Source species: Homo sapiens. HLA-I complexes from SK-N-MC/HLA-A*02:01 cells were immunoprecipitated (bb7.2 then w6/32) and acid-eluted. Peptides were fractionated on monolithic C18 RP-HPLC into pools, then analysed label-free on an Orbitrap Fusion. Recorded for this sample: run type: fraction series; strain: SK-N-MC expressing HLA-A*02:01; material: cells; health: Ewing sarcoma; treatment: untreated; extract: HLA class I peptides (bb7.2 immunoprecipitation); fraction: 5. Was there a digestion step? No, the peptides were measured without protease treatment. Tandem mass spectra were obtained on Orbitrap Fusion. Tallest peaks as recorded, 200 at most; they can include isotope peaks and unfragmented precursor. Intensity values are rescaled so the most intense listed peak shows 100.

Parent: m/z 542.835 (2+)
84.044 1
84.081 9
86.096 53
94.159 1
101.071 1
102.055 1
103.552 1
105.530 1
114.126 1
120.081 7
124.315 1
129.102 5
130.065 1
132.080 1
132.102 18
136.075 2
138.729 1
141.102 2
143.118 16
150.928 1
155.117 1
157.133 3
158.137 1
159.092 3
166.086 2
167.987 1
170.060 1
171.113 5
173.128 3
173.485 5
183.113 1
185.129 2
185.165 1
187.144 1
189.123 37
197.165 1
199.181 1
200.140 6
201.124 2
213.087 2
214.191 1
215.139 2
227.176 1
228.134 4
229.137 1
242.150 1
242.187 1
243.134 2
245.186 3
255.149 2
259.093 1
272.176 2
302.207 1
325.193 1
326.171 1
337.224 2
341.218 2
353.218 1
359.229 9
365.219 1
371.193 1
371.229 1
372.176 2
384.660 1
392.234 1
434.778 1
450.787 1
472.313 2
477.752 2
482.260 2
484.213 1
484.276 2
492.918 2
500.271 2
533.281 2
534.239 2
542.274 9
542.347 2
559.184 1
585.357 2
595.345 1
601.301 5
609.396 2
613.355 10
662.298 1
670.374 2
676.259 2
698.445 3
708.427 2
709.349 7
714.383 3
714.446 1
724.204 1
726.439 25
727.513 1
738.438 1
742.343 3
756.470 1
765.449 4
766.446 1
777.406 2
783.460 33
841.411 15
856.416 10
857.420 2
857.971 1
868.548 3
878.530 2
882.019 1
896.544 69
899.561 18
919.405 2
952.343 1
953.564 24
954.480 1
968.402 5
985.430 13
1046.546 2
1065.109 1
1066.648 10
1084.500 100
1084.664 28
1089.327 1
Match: KLEELIGIGL
Estimated probability: 99%
Mods: none
Elemental formula: C50H89N11O15
Measured neutral mass: 1083.655 Da
Matched peaks:
* 84.044 = E-H2O immonium
* 84.081 = K-NH3 immonium
* 86.096 = L/I immonium
* 102.055 = E immonium
* 132.102 = y1
* 171.113 = y2-H2O
* 189.123 = y2
* 199.181 = int LI-CO
* 214.191 = a2
* 215.139 = int LE-CO
* 227.176 = int LI
* 228.134 = int GIG
* 229.137 = int GIG iso1
* 242.187 = b2
* 243.134 = int LE
* 259.093 = int EE
* 302.207 = y3
* 341.218 = y4-H2O
* 353.218 = b3-H2O
* 359.229 = y4
* 371.229 = b3
* 372.176 = int LEE
* 392.234 = b7^2+
* 472.313 = y5
* 482.260 = b4-H2O
* 500.271 = b4
* 585.357 = a5
* 595.345 = b5-H2O
* 613.355 = b5
* 698.445 = a6
* 708.427 = b6-H2O
* 714.446 = y7
* 726.439 = b6
* 765.449 = b7-H2O
* 766.446 = b7-H2O iso1
* 783.460 = b7
* 868.548 = a8
* 878.530 = b8-H2O
* 896.544 = b8
* 953.564 = b9
* 1084.664 = p